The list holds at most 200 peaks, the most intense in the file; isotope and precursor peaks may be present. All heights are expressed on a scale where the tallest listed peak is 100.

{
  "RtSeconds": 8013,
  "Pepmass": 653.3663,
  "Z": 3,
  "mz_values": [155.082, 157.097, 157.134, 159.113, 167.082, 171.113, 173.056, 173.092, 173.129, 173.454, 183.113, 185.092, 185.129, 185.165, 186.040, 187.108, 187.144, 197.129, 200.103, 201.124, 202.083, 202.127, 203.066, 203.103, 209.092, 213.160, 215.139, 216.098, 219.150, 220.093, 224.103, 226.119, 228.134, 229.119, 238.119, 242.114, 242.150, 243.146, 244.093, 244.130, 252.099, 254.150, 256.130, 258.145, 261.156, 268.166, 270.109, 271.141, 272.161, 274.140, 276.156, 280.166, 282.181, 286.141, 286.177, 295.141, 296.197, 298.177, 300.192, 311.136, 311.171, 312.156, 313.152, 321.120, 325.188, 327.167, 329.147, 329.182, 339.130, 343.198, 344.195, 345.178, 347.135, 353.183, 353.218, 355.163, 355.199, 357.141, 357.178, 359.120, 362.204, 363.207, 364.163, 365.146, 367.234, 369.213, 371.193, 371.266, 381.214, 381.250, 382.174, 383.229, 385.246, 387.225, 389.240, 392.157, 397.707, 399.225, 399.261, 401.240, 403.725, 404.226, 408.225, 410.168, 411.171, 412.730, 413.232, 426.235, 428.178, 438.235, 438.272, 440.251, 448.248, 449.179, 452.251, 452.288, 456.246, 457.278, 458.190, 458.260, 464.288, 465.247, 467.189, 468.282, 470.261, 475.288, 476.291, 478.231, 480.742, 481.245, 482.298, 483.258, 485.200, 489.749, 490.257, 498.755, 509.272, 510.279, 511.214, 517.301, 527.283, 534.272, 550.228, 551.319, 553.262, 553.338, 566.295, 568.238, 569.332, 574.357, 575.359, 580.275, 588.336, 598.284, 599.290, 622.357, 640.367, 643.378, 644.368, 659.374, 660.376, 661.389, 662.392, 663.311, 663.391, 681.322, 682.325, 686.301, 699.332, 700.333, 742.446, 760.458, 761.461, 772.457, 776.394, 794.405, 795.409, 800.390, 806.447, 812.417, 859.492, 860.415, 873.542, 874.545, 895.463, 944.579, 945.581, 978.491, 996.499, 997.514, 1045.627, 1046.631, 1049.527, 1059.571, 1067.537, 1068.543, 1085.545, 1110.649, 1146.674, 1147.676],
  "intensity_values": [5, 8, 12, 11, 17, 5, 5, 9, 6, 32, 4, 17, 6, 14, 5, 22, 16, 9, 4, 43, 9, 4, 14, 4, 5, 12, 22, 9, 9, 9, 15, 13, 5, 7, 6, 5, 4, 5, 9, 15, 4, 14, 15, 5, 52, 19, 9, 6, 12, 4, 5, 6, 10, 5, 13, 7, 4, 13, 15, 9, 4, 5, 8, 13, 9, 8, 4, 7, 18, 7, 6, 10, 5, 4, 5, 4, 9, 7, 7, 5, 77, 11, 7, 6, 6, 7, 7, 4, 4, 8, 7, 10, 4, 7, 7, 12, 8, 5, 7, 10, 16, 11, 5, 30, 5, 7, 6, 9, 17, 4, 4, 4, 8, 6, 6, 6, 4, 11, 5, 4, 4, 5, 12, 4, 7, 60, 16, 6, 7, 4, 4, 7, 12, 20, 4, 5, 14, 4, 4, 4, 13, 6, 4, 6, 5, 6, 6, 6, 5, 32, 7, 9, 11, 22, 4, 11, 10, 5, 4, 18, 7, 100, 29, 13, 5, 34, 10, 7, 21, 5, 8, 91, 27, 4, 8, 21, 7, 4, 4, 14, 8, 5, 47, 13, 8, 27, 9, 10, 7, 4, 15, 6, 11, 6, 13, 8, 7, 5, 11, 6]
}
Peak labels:
661.39 → y6
760.46 → y7
362.20 → y3
475.29 → y4
261.16 → y2
873.54 → y8
681.32 → b8-H2O
574.36 → y5
410.17 → b5-H2O
662.39 → y6 13C
944.58 → y9
761.46 → y7 13C
598.28 → b7
215.14 → internal-IT
187.11 → internal-VS
794.41 → b9-H2O
699.33 → b8
268.17 → internal-TAI-H2O
339.13 → b4-H2O
428.18 → b5
167.08 → internal-PS-H2O
185.09 → internal-PS
476.29 → y4 13C
187.14 → internal-IT-CO
300.19 → internal-IVS
244.13 → y2-NH3
256.13 → internal-PSA
1045.63 → y10
185.17 → internal-IV-CO
254.15 → internal-GIT-H2O
812.42 → b9
874.55 → y8 13C
1067.54 → b12-H2O
527.28 → internal-PSAGIT
286.18 → internal-TAI
467.19 → b6-H2O
213.16 → internal-IV
272.16 → internal-GIT
157.13 → internal-AI-CO
485.20 → b6
159.11 → internal-VS-CO
457.28 → y4-H2O
1146.67 → y11
363.21 → y3 13C
282.18 → internal-IVS-H2O
345.18 → y3-NH3
401.24 → internal-SVLT
682.33 → b8-H2O 13C
216.10 → internal-TN
945.58 → y9 13C
173.09 → y3-NH3^2+
270.11 → b3
197.13 → internal-IT-H2O
580.28 → b7-H2O
426.24 → internal-PSAGI
1068.54 → b12-H2O 13C
157.10 → internal-PS-CO
313.15 → internal-GPSA
742.45 → y7-H2O
1085.55 → b12
399.26 → internal-IVSV
795.41 → b9-H2O 13C
329.18 → internal-LTN
575.36 → y5 13C
996.50 → b11-H2O
357.14 → b4
343.20 → internal-AGIT
387.23 → internal-ITTA
1147.68 → y11 13C
185.13 → internal-AI
238.12 → internal-PSA-H2O
1046.63 → y10 13C
344.20 → y3-H2O
155.08 → internal-GP
411.17 → b5-H2O 13C
643.38 → y6-H2O
663.39 → y6 13C2
171.11 → internal-GI
173.06 → b2
242.11 → a3
700.33 → b8 13C
243.15 → y2-H2O
203.10 → internal-TT
311.17 → internal-LTN-H2O
242.15 → internal-AGI
329.15 → a4
644.37 → y6-NH3
252.10 → b3-H2O
274.14 → internal-TTA
385.25 → internal-GITI
599.29 → b7 13C
458.26 → y4-NH3
Possible sequences:
#1 DGPSAGITITTAIVSVLTNK (prob. 99%)
Elemental formula: C85H148N22O30; Intensity explained: 63%; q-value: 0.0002; From protein: Lon protease (lon, Q8RHK0); Organism: Fusobacterium nucleatum

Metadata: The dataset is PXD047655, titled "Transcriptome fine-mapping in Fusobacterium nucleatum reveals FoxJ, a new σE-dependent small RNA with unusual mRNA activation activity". Sample species: Fusobacterium nucleatum subsp. nucleatum ATCC 23726. Sample details: strain: ATCC 23726; material: cells; genome: NZ_CP028109.1. For digestion, trypsin was used. How were the spectra acquired? On Orbitrap Fusion, using HCD.